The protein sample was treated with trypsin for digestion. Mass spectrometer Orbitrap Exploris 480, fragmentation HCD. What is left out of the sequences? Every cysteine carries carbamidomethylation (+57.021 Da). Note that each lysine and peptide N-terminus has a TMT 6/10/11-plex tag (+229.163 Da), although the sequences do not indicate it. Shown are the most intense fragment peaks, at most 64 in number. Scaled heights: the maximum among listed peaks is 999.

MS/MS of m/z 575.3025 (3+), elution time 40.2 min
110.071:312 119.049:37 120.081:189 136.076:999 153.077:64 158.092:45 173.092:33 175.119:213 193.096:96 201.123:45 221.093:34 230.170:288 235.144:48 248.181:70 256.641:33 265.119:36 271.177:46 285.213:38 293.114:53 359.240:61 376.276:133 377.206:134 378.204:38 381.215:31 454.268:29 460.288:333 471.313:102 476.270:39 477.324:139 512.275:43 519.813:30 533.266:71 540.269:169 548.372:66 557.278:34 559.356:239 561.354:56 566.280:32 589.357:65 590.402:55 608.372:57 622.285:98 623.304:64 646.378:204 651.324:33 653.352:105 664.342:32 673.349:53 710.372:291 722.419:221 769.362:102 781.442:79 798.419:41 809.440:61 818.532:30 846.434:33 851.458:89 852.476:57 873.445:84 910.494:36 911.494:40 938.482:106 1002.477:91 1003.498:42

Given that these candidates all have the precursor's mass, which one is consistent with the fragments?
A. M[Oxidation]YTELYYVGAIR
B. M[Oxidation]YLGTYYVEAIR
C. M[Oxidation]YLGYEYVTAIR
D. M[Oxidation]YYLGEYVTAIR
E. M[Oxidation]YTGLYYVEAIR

It's C: M[Oxidation]YLGYEYVTAIR. Per candidate, the matched b and y ions number 4 for A, 6 for B, 12 for C, 10 for D and 4 for E.

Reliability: 0.99
Explained peaks: 175.119 [y1]; 359.240 [y3]; 460.288 [y4]; 559.356 [y5]; 722.419 [y6]; 851.458 [y7]; 377.206 [b1]; 540.269 [b2]; 653.352 [b3]; 710.372 [b4]; 873.445 [b5]; 1002.477 [b6]; 158.092 [y1-17]; 271.177 [y2-17]; 476.270 [b2-64]; 589.357 [b3-64]; 646.378 [b4-64]; 809.440 [b5-64]; 938.482 [b6-64]; 512.275 [a2]; 173.092 [int(TA)]; 193.096 [int(GY-28)]; 201.123 [int(VT)]; 221.093 [int(GY)]; 265.119 [int(YE-28)]; 293.114 [int(YE)]; 136.076 [imm Y]; 230.170 [tag ion]